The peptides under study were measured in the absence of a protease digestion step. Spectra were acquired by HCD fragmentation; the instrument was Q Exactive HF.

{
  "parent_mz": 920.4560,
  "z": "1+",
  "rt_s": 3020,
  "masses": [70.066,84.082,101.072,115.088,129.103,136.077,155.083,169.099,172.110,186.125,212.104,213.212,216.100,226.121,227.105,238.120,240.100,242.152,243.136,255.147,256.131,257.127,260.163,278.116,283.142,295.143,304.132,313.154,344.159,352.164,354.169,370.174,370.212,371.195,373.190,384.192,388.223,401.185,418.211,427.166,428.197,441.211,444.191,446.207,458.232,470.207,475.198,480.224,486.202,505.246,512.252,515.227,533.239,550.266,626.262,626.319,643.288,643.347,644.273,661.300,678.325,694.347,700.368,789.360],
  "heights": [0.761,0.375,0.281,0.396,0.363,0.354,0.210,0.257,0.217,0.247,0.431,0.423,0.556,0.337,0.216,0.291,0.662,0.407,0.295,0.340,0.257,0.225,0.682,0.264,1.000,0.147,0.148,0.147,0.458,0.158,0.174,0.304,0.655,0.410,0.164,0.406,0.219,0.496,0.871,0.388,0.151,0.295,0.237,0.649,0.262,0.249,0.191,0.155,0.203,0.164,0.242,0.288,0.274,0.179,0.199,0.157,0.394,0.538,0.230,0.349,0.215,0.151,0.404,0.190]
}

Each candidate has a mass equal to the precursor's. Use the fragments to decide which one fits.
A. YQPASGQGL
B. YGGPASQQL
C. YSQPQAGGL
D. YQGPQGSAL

B
Totals of matched b and y ions: 1 for A, 9 for B, 1 for C and 2 for D.

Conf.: 0.99
Assignments: 70.066: immonium P, 101.072: immonium Q, 136.077: immonium Y, 212.104: internal-GGP, 226.121: internal-GPA, 238.120: internal-PAS-H2O, 242.152: y2-H2O, 256.131: internal-PAS, 260.163: y2, 278.116: b3, 283.142: internal-GGPA, 313.154: internal-GPAS, 344.159: internal-SQQ, 370.212: y3-H2O, 384.192: internal-PASQ, 388.223: y3, 418.211: a5, 428.197: b5-H2O, 446.207: b5, 458.232: y4-NH3, 505.246: a6, 512.252: internal-PASQQ, 515.227: b6-H2O, 533.239: b6, 626.319: y6-NH3, 643.288: b7-H2O, 643.347: y6, 644.273: b7-NH3, 661.300: b7, 700.368: y7, 789.360: b8